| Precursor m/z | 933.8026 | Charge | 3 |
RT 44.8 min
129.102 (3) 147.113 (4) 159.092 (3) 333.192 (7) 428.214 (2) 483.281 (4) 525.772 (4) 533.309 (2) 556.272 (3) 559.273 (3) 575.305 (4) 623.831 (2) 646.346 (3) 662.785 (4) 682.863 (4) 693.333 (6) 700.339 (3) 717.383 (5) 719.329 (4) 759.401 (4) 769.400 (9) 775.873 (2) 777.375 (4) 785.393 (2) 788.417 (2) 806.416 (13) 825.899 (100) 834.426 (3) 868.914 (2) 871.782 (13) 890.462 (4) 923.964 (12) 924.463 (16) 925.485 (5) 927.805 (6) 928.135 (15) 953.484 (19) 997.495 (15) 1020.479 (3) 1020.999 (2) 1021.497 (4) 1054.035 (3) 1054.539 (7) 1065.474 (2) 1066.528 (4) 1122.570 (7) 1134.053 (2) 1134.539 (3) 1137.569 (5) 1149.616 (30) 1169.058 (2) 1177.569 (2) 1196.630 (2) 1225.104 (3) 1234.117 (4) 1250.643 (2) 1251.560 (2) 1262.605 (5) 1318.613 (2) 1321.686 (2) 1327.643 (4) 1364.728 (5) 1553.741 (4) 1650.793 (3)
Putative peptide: ADLQQHLFPVPPGHLEC[+57.0215]TPESLWK (secure)
Mods: carbamidomethylation on C17
Calculated mass: 2798.3850 Da
Error: +0.3 ppm
Matched intensity: 83%
Cleavages seen: 17 of 23
Ion assignments: [(825.899, "y14++"), (1149.616, "b10"), (953.484, "b8"), (924.463, "y16++ isotope"), (997.495, "y17++"), (928.135, "precursor-NH3+++"), (806.416, "b7"), (871.782, "y22+++"), (923.964, "y16++"), (769.400, "b14++"), (1054.539, "y18++ isotope"), (1122.570, "y19++"), (333.192, "y2"), (927.805, "precursor-H2O+++"), (693.333, "b6"), (1262.605, "y10"), (925.485, "a8"), (1021.497, "b18++ isotope"), (1234.117, "b22++"), (890.462, "b16++"), (759.401, "y6"), (1553.741, "y13"), (525.772, "b9++"), (777.375, "y13++"), (575.305, "b10++"), (147.113, "y1"), (1650.793, "y14"), (1054.035, "y18++"), (159.092, "immonium W"), (700.339, "y11++"), (1225.104, "b22-H2O++"), (1020.479, "y8"), (129.102, "y1-H2O"), (556.272, "b5"), (428.214, "b4"), (623.831, "b11++"), (1169.058, "b21-NH3++"), (533.309, "y4"), (1020.999, "b18++"), (1177.569, "b21++"), (1134.053, "b20++")]

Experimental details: Sample details: run type: standard. Precursors were fragmented using HCD. Origin: chemical peptide synthesis.